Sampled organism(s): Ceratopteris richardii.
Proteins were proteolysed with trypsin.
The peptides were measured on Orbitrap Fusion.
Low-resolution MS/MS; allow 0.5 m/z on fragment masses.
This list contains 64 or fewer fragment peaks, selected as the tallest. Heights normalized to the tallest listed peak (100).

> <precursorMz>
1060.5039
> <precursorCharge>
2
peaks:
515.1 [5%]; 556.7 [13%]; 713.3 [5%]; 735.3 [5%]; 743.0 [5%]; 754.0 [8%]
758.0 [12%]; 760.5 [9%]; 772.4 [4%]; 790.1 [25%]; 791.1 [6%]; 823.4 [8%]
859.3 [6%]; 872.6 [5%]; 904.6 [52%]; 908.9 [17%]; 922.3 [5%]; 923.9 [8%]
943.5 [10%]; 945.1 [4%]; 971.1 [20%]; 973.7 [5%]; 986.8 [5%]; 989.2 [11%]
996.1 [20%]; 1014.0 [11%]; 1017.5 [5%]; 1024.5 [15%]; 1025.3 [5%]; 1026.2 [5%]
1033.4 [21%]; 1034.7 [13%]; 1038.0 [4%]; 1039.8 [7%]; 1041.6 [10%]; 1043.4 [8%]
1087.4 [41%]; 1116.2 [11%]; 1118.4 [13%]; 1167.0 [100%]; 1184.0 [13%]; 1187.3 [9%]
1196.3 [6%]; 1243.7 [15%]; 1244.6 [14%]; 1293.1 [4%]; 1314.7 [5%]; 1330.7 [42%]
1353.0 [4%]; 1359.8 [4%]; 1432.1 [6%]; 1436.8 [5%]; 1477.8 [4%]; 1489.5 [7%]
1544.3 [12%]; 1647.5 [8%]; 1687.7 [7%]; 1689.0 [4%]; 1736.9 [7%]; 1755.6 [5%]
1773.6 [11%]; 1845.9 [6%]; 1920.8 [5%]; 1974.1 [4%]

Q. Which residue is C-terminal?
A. K (lysine).

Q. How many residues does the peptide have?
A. Length: 21 residues.

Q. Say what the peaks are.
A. y7 at 760.5, b8 at 790.1, b8 isotope at 791.1, y18 2+ at 908.9, y19-H2O 2+ at 943.5, y20 2+ at 996.1, b11 at 1033.4, y10 at 1087.4, y12 at 1243.7, y13 at 1330.7, b15 at 1489.5, y17 at 1687.7, b18 at 1773.6

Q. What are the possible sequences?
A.
* (+42.01)-SSSEGSNVSGVDLVENAVAEK, 99%

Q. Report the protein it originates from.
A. Reticulon-like protein (KP509_02G059800, A0A8T2VEH4), residues 2 to 22.